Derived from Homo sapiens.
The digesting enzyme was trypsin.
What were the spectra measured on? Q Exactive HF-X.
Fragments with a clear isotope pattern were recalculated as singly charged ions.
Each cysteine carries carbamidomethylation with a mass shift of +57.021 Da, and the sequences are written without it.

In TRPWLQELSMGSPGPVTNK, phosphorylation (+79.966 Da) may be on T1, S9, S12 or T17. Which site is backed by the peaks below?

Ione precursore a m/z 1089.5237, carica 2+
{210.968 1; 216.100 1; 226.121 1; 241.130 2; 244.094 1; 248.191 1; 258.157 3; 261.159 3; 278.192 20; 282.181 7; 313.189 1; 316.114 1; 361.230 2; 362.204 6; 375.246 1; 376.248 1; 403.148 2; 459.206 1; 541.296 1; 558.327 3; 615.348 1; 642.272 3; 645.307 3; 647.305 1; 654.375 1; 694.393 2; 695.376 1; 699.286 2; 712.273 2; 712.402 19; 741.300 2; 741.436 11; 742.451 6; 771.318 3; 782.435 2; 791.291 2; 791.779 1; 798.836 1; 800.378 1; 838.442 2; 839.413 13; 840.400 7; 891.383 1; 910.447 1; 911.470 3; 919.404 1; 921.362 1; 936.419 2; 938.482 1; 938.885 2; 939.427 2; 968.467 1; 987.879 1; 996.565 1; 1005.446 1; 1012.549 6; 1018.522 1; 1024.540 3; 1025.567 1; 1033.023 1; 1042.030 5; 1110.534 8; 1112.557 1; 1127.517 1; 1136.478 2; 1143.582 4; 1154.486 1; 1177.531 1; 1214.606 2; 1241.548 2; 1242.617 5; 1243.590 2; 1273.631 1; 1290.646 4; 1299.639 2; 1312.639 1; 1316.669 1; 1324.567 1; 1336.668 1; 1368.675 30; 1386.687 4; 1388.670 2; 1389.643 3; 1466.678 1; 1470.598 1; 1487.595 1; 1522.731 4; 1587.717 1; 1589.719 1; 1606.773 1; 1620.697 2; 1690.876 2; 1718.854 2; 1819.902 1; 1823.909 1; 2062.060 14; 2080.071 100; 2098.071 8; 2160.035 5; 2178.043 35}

It is S12, and not S9, that fits y9 at 936.419, b10 at 1242.617 and b11 at 1299.639. With the modification on S12 there is a fit to y3 at 362.204, y5 at 558.327 and y7 at 712.402; with it on T17 there is not. Compatible with b2 at 258.157, b8 at 1024.540 and b10 at 1242.617: S12. Not compatible: T1. The site is S12, and the peptide is written TRPWLQELSMGS[+79.9663]PGPVTNK.

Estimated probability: 99%
Ions assigned: [(261.159, "y2"), (362.204, "y3"), (558.327, "y5"), (615.348, "y6"), (712.402, "y7"), (936.419, "y9"), (1154.486, "y11"), (258.157, "b2"), (541.296, "b4"), (654.375, "b5"), (782.435, "b6"), (911.470, "b7"), (1024.540, "b8"), (1242.617, "b10"), (1299.639, "b11"), (1466.678, "b12"), (1620.697, "b14"), (694.393, "y7-H2O"), (695.376, "y7-NH3"), (838.442, "y9-H3PO4"), (919.404, "y9-NH3"), (1136.478, "y11-H2O"), (241.130, "b2-NH3"), (1368.675, "b12-H3PO4"), (1522.731, "b14-H3PO4"), (1718.854, "b16-H3PO4"), (1819.902, "b17-H3PO4"), (910.447, "b17-H3PO4++"), (996.565, "a8"), (2178.043, "p")]